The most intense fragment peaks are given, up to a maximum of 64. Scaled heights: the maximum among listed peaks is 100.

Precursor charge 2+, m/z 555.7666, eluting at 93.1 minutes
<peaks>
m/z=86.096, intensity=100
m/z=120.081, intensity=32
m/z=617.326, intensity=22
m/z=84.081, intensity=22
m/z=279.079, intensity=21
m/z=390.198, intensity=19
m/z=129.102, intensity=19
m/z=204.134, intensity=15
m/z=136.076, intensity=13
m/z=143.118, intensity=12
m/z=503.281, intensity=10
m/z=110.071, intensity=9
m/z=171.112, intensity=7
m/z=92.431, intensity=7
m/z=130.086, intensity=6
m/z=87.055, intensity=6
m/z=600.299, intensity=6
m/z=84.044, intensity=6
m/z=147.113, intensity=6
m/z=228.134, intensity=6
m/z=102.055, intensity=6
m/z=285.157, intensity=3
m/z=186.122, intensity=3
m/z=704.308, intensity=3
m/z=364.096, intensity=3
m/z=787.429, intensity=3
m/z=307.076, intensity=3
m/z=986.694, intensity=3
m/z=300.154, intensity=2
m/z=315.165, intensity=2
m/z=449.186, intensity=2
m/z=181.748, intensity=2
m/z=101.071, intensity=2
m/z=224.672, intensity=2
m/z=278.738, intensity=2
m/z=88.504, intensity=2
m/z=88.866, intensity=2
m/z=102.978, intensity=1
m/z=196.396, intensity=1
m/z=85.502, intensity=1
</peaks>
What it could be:
1. C(cam)YGLNLGEGK (very high, 99%)
Molecular formula: C47H75N13O16S | Precursor mass error: +1.0 ppm | Bonds covered: 6 of 9 | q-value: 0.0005 | Organism: Helicobacter pylori | Neutral mass: 1109.519 Da | Order not fixed by the main ion series: C1-Y2, G3-L4, G7-E8
Peak labels:
- imm E-H2O, 84.044
- imm K-NH3, 84.081
- imm L/I, 86.096
- imm N, 87.055
- imm E, 102.055
- y1-H2O, 129.102
- y1-NH3, 130.086
- imm Y, 136.076
- internal GL-CO, 143.118
- y1, 147.113
- internal GL, 171.112
- y2-H2O, 186.122
- y2, 204.134
- internal LN, 228.134
- internal GLN, 285.157
- internal LGE, 300.154
- y3-H2O, 315.165
- y4, 390.198
- y5, 503.281
- y6-NH3, 600.299
- y6, 617.326
- b6-NH3, 704.308
- y8, 787.429

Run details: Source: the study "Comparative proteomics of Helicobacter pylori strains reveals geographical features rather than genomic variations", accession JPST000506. Experimental condition: organism: Helicobacter pylori. Protease used: trypsin.